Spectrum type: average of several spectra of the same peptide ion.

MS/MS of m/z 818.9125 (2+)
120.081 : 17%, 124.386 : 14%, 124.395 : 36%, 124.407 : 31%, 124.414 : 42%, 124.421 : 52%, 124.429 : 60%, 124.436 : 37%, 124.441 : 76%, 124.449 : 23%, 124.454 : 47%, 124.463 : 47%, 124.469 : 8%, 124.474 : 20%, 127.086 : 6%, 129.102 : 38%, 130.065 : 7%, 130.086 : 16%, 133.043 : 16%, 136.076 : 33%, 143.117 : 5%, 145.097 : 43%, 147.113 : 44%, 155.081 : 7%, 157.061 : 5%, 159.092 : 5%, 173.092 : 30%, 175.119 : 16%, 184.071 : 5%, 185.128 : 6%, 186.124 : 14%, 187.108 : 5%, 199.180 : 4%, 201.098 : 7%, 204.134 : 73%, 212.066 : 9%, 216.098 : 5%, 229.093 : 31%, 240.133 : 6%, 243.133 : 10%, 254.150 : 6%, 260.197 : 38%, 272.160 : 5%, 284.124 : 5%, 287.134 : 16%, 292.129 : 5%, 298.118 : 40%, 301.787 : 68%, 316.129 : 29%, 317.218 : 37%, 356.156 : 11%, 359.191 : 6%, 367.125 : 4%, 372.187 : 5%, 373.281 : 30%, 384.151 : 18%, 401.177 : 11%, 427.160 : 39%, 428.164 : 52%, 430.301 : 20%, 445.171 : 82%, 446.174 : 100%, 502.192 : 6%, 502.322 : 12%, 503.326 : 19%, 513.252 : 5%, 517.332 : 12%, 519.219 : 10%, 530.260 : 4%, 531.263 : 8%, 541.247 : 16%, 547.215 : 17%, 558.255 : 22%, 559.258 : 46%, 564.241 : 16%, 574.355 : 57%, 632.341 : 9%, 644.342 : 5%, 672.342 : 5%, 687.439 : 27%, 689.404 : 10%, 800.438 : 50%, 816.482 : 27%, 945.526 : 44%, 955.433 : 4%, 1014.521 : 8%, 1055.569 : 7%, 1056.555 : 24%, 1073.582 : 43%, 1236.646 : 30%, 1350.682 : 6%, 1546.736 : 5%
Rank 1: TANNYQEEIGSLLGK [very strong, 99%]
Elemental formula: C70H113N19O26 | Theoretical neutral mass: 1635.8104 Da | Protein match: Sensor histidine kinase DcuS (dcuS, P0AEC8) | Protein positions: 377-391 | Residues whose order the peaks leave open: T1-A2
Assignments: 204.134 (y2), 574.355 (y6), 945.526 (y9), 147.113 (y1), 145.097 (a2), 1073.582 (y10), 129.102 (y1-H2O), 317.218 (y3), 136.076 (imm(Y)), 1236.646 (y11), 173.092 (b2), 687.439 (y7), 816.482 (y8), 1056.555 (y10-NH3), 430.301 (y4), 384.151 (b4-NH3), 547.215 (b5-NH3), 564.241 (b5), 287.134 (b3), 130.086 (y1-NH3), 186.124 (y2-H2O), 517.332 (y5), 401.177 (b4), 155.081 (b2-H2O), 1055.569 (y10-H2O), 1350.682 (y12), 187.108 (y2-NH3)

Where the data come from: Source species: Escherichia coli. Acquired with HCD fragmentation.